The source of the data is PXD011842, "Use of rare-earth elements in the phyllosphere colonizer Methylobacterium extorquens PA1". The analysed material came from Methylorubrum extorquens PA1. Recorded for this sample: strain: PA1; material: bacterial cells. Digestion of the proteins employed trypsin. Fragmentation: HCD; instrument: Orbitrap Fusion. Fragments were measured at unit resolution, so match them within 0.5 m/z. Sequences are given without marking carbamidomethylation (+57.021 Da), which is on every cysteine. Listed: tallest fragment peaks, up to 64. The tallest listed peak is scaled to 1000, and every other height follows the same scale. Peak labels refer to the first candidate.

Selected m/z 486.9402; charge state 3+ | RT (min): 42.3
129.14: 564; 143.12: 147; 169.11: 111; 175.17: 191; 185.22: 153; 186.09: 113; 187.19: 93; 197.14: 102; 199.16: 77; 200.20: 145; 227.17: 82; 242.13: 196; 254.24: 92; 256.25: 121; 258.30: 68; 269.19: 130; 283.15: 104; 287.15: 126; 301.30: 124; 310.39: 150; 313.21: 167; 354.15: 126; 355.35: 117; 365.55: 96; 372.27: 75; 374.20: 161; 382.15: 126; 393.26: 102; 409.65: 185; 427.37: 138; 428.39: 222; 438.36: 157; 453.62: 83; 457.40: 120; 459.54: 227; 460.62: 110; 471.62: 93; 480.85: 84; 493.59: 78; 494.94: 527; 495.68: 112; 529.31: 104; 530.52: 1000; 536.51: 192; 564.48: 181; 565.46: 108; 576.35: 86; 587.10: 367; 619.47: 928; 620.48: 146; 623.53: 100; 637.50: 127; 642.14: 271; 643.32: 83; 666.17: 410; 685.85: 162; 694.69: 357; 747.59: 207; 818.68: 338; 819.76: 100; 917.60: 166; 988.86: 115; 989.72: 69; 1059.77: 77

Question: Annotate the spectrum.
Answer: y1+ (175.17), y3+ (393.26), y5+ (619.47), y5++ (310.39), y6+ (747.59), y7+ (818.68), y8+ (917.60), y8++ (459.54), y9++ (494.94), y10+ (1059.77), y10++ (530.52), y11++ (587.10), y12++ (637.50), y13++ (666.17), y14++ (694.69), b2+ (129.14), b4+ (287.15), b4-H2O+ (269.19), a5+ (372.27), y5+ isotope (620.48), y7+ isotope (819.76)

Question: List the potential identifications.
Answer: AGGTIAAVAKPEFAR (99%)

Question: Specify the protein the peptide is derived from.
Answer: Folate-binding protein YgfZ (BK022_21395, A0A1S1P1T5), residues 259 to 273.